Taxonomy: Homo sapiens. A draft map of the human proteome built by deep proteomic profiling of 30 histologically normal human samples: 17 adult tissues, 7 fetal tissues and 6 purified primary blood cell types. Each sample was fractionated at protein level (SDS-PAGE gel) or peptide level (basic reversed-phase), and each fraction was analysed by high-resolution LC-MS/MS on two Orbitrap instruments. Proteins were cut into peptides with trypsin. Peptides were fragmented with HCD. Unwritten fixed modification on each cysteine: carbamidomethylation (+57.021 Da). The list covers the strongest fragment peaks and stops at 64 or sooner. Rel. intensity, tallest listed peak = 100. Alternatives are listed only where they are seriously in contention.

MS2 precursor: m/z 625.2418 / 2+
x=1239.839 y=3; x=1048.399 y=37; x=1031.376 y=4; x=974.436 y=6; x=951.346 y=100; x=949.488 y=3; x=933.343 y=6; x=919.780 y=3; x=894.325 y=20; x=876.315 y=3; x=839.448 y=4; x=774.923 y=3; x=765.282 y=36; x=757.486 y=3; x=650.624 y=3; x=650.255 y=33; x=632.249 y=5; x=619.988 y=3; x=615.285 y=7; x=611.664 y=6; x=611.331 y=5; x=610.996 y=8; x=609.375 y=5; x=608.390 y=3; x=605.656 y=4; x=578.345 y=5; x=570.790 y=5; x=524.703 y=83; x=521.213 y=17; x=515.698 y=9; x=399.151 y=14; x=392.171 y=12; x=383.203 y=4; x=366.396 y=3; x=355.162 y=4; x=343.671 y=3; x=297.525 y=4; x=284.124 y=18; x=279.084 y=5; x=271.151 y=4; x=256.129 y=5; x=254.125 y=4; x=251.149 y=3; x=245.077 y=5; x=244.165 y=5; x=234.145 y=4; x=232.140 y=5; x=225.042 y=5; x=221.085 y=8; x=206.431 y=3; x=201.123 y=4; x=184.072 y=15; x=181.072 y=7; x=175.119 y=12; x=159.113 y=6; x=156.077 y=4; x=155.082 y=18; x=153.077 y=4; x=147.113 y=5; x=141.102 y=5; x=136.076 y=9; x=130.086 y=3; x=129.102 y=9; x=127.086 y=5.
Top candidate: [+43.0058]-SAPGEDEECGR, probability 0.99
Calculated monoisotopic mass: 1248.4677 Da
Precursor mass error: +1.1 ppm
Explained intensity: 71%
Bond coverage: 9 of 10
Source protein: Sortilin (SORT1, Q99523)
Measured neutral mass: 1248.469 Da
Residues whose order the peaks leave open: S1-A2
Peak annotations:
- 175.119: y1+
- 232.140: y2+
- 392.171: y3+
- 521.213: y4+
- 650.255: y5+
- 765.282: y6+
- 894.325: y7+
- 951.346: y8+
- 1048.399: y9+
- 524.703: y9++
- 632.249: y5-H2O+
- 876.315: y7-H2O+
- 933.343: y8-H2O+
- 1031.376: y9-NH3+
- 515.698: y9-H2O++
- 184.072: b2-H2O+
- 127.086: int. PG-CO
- 155.082: int. PG
- 245.077: int. ED
- 284.124: int. PGE
- 355.162: int. APGE
- 399.151: int. PGED